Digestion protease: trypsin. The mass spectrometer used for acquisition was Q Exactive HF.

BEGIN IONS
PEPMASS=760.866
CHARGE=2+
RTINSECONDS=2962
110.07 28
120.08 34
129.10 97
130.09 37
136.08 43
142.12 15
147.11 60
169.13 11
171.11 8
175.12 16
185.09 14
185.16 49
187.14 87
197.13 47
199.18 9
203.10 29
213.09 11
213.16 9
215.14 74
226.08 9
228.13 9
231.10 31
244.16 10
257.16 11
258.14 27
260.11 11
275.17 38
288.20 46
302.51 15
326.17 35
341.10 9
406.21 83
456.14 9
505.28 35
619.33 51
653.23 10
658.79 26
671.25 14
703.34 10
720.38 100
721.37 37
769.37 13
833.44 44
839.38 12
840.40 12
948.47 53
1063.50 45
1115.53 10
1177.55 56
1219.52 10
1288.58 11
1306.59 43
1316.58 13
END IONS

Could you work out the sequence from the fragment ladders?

The precursor ion at m/z 760.866 carries charge 2+, so its neutral mass is 1519.717 Da.

y ladder, read from the C-terminal end, beginning with water plus a proton (19.018):
y1 147.11: +128.09 = K
y2 275.17: +128.06 = Q
y3 406.21: +131.04 = M
y4 505.28: +99.07 = V
y5 619.33: +114.05 = N
y6 720.38: +101.05 = T
y? 1063.50: +343.12 = a gap that this step does not resolve
y? 1177.55: +114.05 = N
y? 1306.59: +129.04 = E
From the last y ion to the intact peptide (MH+): 214.13 = perhaps L/I + T (order unknown)

For the b series, read from the N-terminus and start from a proton (1.007):
b2 215.14: +214.13 = perhaps L/I + T (order unknown)
b? 1115.53: +900.39 = a gap that this step does not resolve
Difference between MH+ less water and the last b ion: 387.18 = a gap that this step does not resolve

That gives {214.13}EN{343.12}TNVMQK; these steps do not settle the rest.

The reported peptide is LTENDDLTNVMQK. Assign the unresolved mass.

214.13: LT, 214.132 by calculation
343.12: DDL, 343.138 by calculation
The peptide's calculated mass is 1519.719 Da.

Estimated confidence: 99%
Identified fragments: 129.10 y1-H2O, 130.09 y1-NH3, 147.11 y1, 187.14 a2, 197.13 b2-H2O, 203.10 int. TE-CO, 213.09 int. TE-H2O, 215.14 b2, 231.10 int. TE, 257.16 y2-H2O, 258.14 y2-NH3, 260.11 int. MQ, 275.17 y2, 326.17 b3-H2O, 406.21 y3, 505.28 y4, 619.33 y5, 671.25 b6-NH3, 703.34 y6-NH3, 720.38 y6, 833.44 y7, 948.47 y8, 1063.50 y9, 1115.53 b10, 1177.55 y10, 1288.58 y11-H2O, 1306.59 y11